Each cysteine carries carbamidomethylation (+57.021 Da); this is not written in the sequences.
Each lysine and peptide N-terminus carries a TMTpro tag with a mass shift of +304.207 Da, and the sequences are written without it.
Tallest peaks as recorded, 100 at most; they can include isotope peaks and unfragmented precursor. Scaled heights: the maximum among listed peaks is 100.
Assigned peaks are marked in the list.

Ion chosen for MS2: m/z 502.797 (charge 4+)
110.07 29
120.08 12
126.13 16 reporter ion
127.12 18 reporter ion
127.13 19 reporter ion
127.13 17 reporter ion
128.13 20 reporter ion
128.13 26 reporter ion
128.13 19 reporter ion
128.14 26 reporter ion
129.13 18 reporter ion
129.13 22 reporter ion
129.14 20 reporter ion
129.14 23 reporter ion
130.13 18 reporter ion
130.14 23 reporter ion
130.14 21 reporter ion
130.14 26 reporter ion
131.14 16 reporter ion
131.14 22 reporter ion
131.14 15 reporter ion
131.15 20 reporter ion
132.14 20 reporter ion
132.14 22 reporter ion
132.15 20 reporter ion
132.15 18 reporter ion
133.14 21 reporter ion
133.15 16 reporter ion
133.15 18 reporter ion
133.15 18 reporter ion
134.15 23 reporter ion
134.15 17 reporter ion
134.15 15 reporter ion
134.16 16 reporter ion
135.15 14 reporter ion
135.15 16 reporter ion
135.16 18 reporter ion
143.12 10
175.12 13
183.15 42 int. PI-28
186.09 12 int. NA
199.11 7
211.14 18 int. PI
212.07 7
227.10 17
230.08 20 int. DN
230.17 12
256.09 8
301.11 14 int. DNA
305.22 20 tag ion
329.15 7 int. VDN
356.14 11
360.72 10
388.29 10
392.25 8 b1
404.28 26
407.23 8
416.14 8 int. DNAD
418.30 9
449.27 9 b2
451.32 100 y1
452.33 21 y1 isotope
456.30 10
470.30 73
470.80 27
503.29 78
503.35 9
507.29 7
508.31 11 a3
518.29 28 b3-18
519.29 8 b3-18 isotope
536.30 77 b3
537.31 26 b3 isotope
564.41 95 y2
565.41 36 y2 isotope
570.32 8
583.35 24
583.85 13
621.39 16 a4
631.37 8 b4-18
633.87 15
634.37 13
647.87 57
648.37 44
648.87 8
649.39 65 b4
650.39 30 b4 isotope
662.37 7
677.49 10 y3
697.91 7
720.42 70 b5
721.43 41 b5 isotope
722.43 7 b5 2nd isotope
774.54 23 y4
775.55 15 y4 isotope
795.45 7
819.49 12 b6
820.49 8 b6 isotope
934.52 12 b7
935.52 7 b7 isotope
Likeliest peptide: SGSLAVDNADPILK
Confidence in the match: firm
Modifications: only the fixed ones | Elemental formula: C76[13C]14H152N18[15N]4O28 | From protein: Glycogen debranching enzyme (AGL, P35573) | Taxon: Homo sapiens | Observed mass: 2007.159 Da | Order taken from the database: N8-D10

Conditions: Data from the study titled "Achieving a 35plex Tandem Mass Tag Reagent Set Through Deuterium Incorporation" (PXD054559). The material is from Homo sapiens. Sample details: material: cells. The proteins had been digested by trypsin. Note that fragmentation was by HCD.